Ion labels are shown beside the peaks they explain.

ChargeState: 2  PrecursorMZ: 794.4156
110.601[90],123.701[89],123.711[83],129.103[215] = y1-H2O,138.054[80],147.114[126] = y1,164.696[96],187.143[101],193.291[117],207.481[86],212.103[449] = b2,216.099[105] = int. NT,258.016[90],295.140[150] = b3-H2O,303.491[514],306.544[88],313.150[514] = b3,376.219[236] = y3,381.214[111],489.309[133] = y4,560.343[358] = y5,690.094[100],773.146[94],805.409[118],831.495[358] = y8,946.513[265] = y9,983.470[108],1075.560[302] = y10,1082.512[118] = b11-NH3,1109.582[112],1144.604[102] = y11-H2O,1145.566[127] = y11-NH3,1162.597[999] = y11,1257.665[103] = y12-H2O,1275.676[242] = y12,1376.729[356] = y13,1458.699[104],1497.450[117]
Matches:
1) PNTLSEDGTIALTQK | very high
Molecular formula: C67H114N18O26
Calculated monoisotopic mass: 1586.8152 Da
Precursor mass error: +0.9 ppm
Backbone bonds with an ion: 10 of 14
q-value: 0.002
Precursor neutral mass: 1586.817 Da
Termini: one end was not made by the enzyme
Residues the ladder does not order: P1-N2, G8-I10, T13-Q14

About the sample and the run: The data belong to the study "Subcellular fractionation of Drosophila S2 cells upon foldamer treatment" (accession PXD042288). Material from Drosophila melanogaster was analysed. Recorded for this sample: material: cultured cells; medium: Schneider's Drosophila medium; time: 48 h. The digestion used trypsin. How were the spectra acquired? On Q Exactive HF, using HCD.